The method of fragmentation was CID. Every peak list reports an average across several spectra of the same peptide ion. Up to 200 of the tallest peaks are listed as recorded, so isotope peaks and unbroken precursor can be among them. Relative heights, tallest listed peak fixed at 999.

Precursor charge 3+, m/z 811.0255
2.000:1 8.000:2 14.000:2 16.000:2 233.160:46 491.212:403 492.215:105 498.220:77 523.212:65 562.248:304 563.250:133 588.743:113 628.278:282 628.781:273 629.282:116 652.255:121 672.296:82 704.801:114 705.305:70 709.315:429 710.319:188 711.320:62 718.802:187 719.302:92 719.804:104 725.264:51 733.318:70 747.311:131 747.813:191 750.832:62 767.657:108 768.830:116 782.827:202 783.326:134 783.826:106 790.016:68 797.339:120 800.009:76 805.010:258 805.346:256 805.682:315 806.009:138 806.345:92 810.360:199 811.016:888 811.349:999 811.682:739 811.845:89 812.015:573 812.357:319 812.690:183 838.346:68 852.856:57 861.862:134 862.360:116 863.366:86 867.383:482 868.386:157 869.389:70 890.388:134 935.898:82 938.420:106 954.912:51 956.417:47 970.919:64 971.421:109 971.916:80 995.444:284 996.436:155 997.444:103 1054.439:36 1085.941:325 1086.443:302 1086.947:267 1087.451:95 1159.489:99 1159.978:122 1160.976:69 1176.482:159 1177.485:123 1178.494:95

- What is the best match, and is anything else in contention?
  IFDM[+15.9949]ESVHGGSPYGAGTFAGDGSR [99%]

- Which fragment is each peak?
  a2 233.160, y5 491.212, y5 isotope 492.215, y11++ 498.220, b4 523.212, y6 562.248, y6 isotope 563.250, b11++ 588.743, y13++ 628.278, y13++ isotope 628.781, y13++ 2nd isotope 629.282, b5 652.255, y7 709.315, y7 isotope 710.319, y7 2nd isotope 711.320, b13++ 718.802, b13++ isotope 719.302, b13++ 2nd isotope 719.804, b14++ 747.311, b14++ isotope 747.813, b15++ 782.827, b15++ isotope 783.326, b15++ 2nd isotope 783.826, y17++ 797.339, precursor-H2O+++ 805.010, precursor-H2O+++ isotope 805.346, precursor-H2O+++ 2nd isotope 805.682, precursor-H2O+++ 3rd isotope 806.009, a7 810.360, precursor+++ 811.016, precursor+++ isotope 811.349, precursor+++ 2nd isotope 811.682, precursor+++ 3rd isotope 812.015, b7 838.346, b17-H2O++ 852.856, b17++ 861.862, b17++ isotope 862.360, y9 867.383, y9 isotope 868.386, y9 2nd isotope 869.389, y19++ 890.388, y10 938.420, y20++ 954.912, b19++ 970.919, b19++ isotope 971.421, b19++ 2nd isotope 971.916, y11 995.444, y11 isotope 996.436, y11 2nd isotope 997.444, y22++ 1085.941, y22++ isotope 1086.443, y22++ 2nd isotope 1086.947, y22++ 3rd isotope 1087.451, y23++ 1159.489, y23++ isotope 1159.978, b11 1176.482, b11 isotope 1177.485, b11 2nd isotope 1178.494

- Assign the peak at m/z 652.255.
  The peak at m/z 652.255 is b5: the first 5 residues (IFDME), charge 1+.

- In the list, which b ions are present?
  b4, b5, b7, b11, b13, b14, b15, b17 and b19.